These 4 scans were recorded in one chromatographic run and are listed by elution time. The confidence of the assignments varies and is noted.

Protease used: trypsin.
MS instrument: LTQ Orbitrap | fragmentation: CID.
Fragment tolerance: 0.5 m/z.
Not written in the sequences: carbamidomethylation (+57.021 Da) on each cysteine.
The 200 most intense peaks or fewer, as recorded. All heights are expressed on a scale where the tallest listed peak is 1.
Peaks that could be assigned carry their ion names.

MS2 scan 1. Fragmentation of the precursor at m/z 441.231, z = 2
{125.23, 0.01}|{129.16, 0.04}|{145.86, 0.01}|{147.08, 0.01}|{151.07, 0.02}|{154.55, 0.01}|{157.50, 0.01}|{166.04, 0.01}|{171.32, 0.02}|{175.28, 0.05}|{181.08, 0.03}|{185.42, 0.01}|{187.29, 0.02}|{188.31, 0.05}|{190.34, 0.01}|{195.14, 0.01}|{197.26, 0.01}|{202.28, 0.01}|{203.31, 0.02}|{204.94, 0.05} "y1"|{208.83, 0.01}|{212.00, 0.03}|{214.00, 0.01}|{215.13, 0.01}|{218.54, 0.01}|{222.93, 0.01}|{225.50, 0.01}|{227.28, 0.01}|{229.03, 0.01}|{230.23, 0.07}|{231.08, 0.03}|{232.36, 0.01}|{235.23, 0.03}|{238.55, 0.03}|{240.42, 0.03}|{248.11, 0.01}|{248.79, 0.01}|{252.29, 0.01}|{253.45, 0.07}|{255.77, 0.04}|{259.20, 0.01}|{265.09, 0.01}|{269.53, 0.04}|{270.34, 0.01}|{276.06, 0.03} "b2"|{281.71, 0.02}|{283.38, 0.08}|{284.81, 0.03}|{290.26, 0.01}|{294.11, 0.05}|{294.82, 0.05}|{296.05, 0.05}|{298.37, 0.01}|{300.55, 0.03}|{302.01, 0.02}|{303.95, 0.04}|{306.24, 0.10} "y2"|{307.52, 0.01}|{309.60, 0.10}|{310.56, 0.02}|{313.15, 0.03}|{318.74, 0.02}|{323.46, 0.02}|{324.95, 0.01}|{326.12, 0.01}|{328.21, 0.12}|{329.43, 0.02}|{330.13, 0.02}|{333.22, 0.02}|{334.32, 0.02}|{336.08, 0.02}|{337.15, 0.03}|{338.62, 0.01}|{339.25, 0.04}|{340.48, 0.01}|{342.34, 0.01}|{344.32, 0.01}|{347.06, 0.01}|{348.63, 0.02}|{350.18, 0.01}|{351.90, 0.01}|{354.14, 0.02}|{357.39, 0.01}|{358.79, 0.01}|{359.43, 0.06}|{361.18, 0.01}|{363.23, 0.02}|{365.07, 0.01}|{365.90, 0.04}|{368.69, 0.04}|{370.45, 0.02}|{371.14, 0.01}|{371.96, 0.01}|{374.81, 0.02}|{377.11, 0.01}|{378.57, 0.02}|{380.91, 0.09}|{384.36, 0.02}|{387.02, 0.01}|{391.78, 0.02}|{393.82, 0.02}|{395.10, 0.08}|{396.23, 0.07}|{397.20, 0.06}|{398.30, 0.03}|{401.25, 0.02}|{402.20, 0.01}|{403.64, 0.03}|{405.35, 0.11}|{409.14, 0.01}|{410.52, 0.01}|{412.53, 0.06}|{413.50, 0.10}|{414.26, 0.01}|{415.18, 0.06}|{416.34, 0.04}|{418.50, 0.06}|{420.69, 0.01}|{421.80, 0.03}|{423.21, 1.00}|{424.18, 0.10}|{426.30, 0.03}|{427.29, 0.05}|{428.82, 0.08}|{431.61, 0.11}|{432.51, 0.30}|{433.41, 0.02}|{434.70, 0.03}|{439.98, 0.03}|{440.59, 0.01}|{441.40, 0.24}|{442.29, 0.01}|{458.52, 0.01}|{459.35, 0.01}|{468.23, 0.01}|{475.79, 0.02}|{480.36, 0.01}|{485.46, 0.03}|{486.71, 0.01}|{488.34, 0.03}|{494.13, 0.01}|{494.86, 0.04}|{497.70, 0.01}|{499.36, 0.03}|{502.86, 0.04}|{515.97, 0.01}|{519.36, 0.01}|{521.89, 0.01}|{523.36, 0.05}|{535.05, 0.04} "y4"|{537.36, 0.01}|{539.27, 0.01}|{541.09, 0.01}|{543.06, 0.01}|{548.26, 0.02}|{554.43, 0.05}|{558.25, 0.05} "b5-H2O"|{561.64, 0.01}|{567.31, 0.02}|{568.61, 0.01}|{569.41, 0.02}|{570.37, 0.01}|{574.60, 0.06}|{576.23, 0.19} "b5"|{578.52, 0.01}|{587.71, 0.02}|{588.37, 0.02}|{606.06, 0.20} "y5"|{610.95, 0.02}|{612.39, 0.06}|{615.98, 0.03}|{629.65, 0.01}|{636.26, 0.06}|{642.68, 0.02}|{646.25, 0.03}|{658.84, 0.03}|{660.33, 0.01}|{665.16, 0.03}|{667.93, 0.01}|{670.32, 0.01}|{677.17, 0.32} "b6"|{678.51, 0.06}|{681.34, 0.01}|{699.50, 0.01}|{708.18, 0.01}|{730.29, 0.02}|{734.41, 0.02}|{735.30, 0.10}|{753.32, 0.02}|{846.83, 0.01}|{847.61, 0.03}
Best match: FKATQTW
Est. probability: 0.80
Measured neutral mass: 880.447 Da

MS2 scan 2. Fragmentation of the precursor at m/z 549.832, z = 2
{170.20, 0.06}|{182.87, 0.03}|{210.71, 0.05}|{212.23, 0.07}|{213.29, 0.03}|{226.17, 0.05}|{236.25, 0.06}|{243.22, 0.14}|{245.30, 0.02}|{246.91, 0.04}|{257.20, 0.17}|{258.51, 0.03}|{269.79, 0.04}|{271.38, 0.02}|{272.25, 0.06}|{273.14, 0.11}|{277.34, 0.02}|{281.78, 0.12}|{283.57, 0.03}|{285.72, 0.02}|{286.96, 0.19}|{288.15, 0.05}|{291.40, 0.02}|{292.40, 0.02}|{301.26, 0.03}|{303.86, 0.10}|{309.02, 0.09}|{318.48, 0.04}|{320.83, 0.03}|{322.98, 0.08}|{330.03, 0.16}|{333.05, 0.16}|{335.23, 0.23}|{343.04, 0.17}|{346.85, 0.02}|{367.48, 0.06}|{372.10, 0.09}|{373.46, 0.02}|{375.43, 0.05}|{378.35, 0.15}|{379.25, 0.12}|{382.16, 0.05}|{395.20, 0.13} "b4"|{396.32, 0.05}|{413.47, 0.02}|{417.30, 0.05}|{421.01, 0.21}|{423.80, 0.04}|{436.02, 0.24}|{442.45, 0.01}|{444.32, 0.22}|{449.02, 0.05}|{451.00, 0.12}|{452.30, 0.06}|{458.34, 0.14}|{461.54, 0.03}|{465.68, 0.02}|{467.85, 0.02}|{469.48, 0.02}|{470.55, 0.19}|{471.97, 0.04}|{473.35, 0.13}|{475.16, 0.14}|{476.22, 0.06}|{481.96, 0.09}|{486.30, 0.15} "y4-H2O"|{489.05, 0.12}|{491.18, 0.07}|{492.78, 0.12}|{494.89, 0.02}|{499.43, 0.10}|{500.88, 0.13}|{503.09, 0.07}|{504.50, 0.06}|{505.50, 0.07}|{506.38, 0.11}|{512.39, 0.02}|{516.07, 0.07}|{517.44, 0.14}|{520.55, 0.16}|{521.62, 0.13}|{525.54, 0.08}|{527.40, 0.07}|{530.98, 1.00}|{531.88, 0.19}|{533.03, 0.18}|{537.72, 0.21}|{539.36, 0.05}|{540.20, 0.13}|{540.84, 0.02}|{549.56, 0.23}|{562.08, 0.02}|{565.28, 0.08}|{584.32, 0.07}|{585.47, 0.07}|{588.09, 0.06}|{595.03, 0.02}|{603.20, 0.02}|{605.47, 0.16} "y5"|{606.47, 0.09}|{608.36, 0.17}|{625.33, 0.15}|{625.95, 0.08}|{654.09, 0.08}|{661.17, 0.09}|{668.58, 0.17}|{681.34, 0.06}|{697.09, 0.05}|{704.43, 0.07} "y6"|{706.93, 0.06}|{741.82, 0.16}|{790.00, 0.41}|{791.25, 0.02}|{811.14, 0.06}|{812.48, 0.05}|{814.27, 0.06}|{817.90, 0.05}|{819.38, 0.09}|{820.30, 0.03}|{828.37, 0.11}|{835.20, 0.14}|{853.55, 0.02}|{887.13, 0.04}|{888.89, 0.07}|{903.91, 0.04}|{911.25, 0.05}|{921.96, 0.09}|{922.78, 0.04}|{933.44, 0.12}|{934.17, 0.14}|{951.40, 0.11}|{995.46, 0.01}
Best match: LPAIVTTDLR
Est. probability: 0.60
Measured neutral mass: 1097.649 Da

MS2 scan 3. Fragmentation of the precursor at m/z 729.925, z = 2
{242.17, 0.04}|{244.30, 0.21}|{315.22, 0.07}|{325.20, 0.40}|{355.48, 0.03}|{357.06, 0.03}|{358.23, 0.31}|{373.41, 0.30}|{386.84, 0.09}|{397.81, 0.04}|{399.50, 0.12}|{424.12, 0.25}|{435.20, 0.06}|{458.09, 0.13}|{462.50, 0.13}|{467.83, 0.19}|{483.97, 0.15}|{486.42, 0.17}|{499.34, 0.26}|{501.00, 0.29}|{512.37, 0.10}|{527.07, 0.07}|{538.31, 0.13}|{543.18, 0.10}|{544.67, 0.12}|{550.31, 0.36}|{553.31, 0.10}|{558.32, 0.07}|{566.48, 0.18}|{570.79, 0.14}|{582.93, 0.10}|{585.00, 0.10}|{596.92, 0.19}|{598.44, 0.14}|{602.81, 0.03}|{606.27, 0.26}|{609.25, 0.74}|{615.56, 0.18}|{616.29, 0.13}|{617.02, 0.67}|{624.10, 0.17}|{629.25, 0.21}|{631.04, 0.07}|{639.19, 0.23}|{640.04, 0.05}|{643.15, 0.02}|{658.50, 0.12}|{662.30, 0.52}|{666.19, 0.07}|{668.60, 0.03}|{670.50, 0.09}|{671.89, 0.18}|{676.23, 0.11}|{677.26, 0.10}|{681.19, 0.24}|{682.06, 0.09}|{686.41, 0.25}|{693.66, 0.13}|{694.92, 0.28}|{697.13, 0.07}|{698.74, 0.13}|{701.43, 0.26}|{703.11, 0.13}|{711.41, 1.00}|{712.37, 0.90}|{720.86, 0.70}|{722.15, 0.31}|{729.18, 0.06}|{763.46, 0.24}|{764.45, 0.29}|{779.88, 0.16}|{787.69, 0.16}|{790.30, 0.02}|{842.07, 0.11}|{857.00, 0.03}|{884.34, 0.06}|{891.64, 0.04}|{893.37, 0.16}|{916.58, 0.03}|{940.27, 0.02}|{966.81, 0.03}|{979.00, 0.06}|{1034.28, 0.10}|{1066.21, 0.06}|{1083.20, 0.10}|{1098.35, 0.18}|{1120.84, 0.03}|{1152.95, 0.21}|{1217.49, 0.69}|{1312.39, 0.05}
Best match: no reliable match
Measured neutral mass: 1457.835 Da

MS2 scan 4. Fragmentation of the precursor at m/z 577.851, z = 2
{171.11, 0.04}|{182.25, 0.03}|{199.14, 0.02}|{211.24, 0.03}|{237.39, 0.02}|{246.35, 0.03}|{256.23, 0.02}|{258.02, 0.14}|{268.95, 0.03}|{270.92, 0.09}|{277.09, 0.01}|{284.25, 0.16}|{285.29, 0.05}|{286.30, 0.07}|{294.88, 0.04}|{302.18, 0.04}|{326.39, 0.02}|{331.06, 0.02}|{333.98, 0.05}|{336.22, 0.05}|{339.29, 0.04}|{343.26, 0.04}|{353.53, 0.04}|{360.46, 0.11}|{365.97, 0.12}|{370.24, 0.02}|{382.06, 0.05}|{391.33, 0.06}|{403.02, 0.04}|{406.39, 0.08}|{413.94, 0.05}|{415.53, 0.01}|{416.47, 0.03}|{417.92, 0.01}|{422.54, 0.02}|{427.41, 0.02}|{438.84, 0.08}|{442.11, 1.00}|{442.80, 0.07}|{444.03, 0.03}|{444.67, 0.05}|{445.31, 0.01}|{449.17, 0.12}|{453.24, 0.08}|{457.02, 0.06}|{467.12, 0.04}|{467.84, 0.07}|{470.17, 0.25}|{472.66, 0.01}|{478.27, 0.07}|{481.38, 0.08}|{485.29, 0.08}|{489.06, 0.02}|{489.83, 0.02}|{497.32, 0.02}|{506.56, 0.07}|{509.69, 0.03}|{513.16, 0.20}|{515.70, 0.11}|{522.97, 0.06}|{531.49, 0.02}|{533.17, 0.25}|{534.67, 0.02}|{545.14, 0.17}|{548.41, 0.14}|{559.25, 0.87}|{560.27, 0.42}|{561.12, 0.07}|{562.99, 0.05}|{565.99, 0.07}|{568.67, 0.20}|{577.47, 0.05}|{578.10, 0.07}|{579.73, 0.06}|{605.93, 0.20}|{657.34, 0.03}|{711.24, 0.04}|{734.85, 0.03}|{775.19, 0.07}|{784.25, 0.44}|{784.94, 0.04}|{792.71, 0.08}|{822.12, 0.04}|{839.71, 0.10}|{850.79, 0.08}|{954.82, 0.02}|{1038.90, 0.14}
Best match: not identified
Measured neutral mass: 1153.687 Da